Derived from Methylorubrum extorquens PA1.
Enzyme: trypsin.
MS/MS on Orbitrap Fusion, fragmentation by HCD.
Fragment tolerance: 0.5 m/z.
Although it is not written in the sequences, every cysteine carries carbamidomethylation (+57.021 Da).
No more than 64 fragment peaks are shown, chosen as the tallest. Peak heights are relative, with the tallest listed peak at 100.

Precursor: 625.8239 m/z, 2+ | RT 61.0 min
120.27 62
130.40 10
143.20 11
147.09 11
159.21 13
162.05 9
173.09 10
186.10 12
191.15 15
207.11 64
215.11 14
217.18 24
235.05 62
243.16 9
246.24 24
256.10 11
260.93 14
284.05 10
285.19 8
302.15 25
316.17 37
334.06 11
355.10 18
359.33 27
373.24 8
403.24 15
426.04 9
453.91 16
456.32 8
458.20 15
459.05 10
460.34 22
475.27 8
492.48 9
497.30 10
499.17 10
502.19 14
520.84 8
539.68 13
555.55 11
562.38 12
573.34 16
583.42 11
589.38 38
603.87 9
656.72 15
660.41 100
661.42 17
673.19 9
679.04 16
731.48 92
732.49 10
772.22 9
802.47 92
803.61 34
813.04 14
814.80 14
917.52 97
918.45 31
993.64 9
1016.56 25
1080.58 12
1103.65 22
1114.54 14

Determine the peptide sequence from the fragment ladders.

A precursor at m/z 625.8239 with charge 2+ means a neutral mass of 1249.633 Da.

Starting from water plus a proton (19.018), the y series reads from the C-terminus:
y2 246.24: +227.22 = a gap, perhaps A + R, or K/Q + V, or L/I + N
y3 359.33: +113.09 = L/I
y4 460.34: +101.01 = T
y5 589.38: +129.04 = E
y6 660.41: +71.03 = A
y7 731.48: +71.07 = A
y8 802.47: +70.99 = A
y9 917.52: +115.05 = D
y10 1016.56: +99.04 = V
y11 1103.65: +87.09 = S
Mass difference, last y ion to MH+: 146.99 = F

Together the steps give FSVDAAAETL<227.22>, with each open stretch written as its mass. L is written for L/I.

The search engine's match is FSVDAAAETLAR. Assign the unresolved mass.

- AR: calculated 227.138, observed 227.22
Peptide mass: 1249.630 Da (calculated).

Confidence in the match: 0.99
Ion assignments:
a_2+	207.11
b_2-H2O+	217.18
b_2+	235.05
y_2+	246.24
b_3-H2O+	316.17
y_3+	359.33
y_4+	460.34
b_5-H2O+	502.19
b_6-H2O+	573.34
y_5+	589.38
y_6+	660.41
y_6+ M+1	661.42
y_7+	731.48
y_7+ M+1	732.49
y_8+	802.47
y_8+ M+1	803.61
y_9+	917.52
y_9+ M+1	918.45
y_10+	1016.56
y_11+	1103.65